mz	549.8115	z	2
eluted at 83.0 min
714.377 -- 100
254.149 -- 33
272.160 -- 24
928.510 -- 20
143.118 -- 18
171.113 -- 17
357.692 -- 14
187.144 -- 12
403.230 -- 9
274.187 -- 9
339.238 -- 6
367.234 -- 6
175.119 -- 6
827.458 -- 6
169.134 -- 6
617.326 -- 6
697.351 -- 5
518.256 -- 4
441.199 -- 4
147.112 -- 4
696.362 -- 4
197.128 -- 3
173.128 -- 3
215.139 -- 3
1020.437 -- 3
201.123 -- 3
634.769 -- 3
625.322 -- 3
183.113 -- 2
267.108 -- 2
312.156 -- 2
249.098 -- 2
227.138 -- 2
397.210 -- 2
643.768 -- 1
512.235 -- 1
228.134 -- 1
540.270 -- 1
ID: AVTIPVDEVR
Confidence: 0.99
Modifications: none
Mass error: +0.3 ppm
Backbone bonds with an ion: 8 of 9
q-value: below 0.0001
Order not shown by the fragments: A1-V2
Identified fragments: y6 = 714.38, b3-H2O = 254.15, b3 = 272.16, y8 = 928.51, a2 = 143.12, b2 = 171.11, y6 2+ = 357.69, int TI-CO = 187.14, y3 = 403.23, y2 = 274.19, b4-H2O = 367.23, y1 = 175.12, y7 = 827.46, int PV-CO = 169.13, y5 = 617.33, y6-NH3 = 697.35, y4 = 518.26, int PVDE = 441.20, y6-H2O = 696.36, int PV = 197.13, int VT-CO = 173.13, int TI = 215.14, int VT = 201.12, int VT-H2O = 183.11, int PVD = 312.16, int PVDEV = 540.27

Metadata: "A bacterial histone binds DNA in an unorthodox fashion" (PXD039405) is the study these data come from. Experimental condition: organism: Bdellovibrio bacteriovorus; material: cells; extract: whole cell extract; method: Q Exactive, HCD, 120 min gradient. The proteins underwent trypsin digestion. Tandem mass spectra were obtained by HCD.